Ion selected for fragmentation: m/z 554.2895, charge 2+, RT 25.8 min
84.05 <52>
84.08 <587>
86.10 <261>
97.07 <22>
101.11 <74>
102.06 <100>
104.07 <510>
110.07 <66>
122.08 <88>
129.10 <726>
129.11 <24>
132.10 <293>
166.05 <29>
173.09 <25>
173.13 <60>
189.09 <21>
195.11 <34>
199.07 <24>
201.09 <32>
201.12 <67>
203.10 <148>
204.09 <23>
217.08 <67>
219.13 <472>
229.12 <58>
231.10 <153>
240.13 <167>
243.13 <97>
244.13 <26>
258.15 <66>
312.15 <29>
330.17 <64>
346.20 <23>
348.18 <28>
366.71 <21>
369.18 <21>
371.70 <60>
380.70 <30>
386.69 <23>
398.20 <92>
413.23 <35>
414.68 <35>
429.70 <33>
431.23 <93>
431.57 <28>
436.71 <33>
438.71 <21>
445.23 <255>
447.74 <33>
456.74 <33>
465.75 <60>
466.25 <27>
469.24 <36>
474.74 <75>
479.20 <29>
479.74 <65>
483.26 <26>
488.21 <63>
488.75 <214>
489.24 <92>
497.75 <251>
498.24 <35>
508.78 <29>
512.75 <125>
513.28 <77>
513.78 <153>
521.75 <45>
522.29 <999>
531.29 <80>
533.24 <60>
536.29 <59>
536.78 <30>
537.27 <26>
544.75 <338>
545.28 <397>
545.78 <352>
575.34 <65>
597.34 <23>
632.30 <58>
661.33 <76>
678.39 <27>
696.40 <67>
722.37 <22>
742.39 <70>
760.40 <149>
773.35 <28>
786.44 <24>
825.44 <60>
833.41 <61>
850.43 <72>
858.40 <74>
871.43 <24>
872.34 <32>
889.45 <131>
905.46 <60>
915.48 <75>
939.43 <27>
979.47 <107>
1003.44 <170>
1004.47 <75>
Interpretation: KEQM[Oxidation]KVESL
ID confidence: almost certain, 99%
Chemical formula: C46H82N12O17S | Theoretical neutral mass: 1106.5642 Da | Mass error: +0.3 ppm | Bonds covered: 8 of 8 | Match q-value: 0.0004 | Source protein: Transforming acidic coiled-coil-containing protein 1 (TACC1, O75410) | Location: 768-776 | Observed mass: 1106.564 Da
Assignments: immonium E-H2O at 84.05 | immonium K-NH3 at 84.08 | immonium L/I at 86.10 | a(1) at 101.11 | immonium E at 102.06 | y(1) at 132.10 | y(2)-H2O at 201.12 | y(2) at 219.13 | b(2)-H2O at 240.13 | b(2) at 258.15 | y(3)-H2O at 330.17 | y(3) at 348.18 | b(3)-NH3 at 369.18 | b(6)-H2O 2+ at 371.70 | b(6) 2+ at 380.70 | b(7)-NH3 2+ at 436.71 | b(7) 2+ at 445.23 | b(4)-CH4SO at 469.24 | b(8)-H2O 2+ at 479.74 | b(8) 2+ at 488.75 | precursor-CH4SO 2+ at 522.29 | b(4) at 533.24 | precursor-H2O 2+ at 545.28 | precursor-NH3 2+ at 545.78 | y(5) at 575.34 | b(5)-CH4SO at 597.34 | b(5) at 661.33 | b(6)-CH4SO at 696.40 | y(6) at 722.37 | b(6)-H2O at 742.39 | b(6) at 760.40 | y(7)-NH3 at 833.41 | y(7) at 850.43 | b(7)-H2O at 871.43 | b(7) at 889.45 | y(8)-CH4SO at 915.48 | y(8) at 979.47

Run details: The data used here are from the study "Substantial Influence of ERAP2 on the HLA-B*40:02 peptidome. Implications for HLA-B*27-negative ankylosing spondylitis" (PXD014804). Species of origin: Homo sapiens. Recorded for this sample: strain: HMy2.C1R transfected with HLA-B*40:02; material: B lymphoblastoid cells; extract: HLA class I-bound peptides (W6/32 immunoaffinity, acid elution). Enzyme field: none; sample not digested. Mass spectrometer Q Exactive, fragmentation HCD.